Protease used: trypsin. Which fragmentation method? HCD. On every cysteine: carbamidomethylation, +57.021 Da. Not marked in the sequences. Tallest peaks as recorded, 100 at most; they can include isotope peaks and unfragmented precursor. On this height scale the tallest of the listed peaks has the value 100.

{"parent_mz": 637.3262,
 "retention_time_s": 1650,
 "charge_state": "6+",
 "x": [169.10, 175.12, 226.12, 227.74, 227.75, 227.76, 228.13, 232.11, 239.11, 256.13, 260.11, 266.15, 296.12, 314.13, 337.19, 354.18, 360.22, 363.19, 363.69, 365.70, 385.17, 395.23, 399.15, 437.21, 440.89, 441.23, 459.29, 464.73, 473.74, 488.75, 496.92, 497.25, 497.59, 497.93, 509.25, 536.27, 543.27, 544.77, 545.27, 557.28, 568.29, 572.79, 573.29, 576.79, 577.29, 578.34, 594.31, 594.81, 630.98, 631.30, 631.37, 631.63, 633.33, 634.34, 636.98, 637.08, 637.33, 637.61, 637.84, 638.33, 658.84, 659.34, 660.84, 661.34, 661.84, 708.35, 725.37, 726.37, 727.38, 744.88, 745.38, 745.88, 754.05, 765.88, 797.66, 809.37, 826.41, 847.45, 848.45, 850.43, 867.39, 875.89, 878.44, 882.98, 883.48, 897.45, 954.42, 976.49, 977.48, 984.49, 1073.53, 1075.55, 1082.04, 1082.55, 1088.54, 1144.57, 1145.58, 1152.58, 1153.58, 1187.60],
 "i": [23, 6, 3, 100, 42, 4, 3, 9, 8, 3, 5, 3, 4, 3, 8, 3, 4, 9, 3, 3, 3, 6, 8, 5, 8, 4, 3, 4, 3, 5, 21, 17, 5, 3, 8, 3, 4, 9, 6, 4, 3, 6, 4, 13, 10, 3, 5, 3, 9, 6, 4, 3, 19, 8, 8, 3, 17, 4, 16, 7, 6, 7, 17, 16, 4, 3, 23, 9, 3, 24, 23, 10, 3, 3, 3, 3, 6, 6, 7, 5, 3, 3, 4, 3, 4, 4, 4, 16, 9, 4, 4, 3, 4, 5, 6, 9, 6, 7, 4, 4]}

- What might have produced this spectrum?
  THPTPVPSEAAVPQRPVPEGDPAPAPAPASATPATSGHR
ID confidence: almost certain

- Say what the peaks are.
  175.12 is y1, 239.11 is b2, 256.13 is internal PAS, 266.15 is internal PAP, 296.12 is internal PSE-H2O, 314.13 is internal PSE, 337.19 is internal PAPA, 354.18 is y7-H2O++, 363.19 is y7++, 363.69 is y7++ isotope, 365.70 is b7++, 385.17 is internal PSEA, 395.23 is internal PTPV, 399.15 is internal PEGD, 437.21 is b4, 440.89 is y14+++, 441.23 is y14+++ isotope, 464.73 is b9-H2O++, 473.74 is b9++, 496.92 is y16+++, 497.25 is y16+++ isotope, 497.59 is y16+++ 2nd isotope, 497.93 is y16+++ 3rd isotope, 509.25 is b10++, 544.77 is b11++, 545.27 is b11++ isotope, 557.28 is y5, 576.79 is y12++, 577.29 is y12++ isotope, 578.34 is internal PQRPV, 594.31 is b12++, 594.81 is b12++ isotope, 633.33 is b6, 634.34 is b6 isotope, 637.33 is precursor^6, 660.84 is y14++, 661.34 is y14++ isotope, 661.84 is y14++ 2nd isotope, 725.37 is y7, 726.37 is y7 isotope, 727.38 is y7 2nd isotope, 744.88 is y16++, 745.38 is y16++ isotope, 745.88 is y16++ 2nd isotope, 754.05 is b22+++, 826.41 is y8, 882.98 is b17++, 883.48 is b17++ isotope, 897.45 is y9, 984.49 is y10, 1073.53 is b21-NH3++, 1082.04 is b21++, 1082.55 is b21++ isotope, 1088.54 is b11, 1152.58 is y12, 1153.58 is y12 isotope, 1187.60 is b12

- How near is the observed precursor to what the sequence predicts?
  m/z (calc) = 637.3262; error = 0.0 ppm.

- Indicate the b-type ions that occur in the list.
  b2, b4, b6, b7, b9, b10, b11, b12, b17, b21 and b22.

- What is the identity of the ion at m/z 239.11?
  What appears at m/z 239.11 is b2, namely the first 2 residues (TH), charge 1+.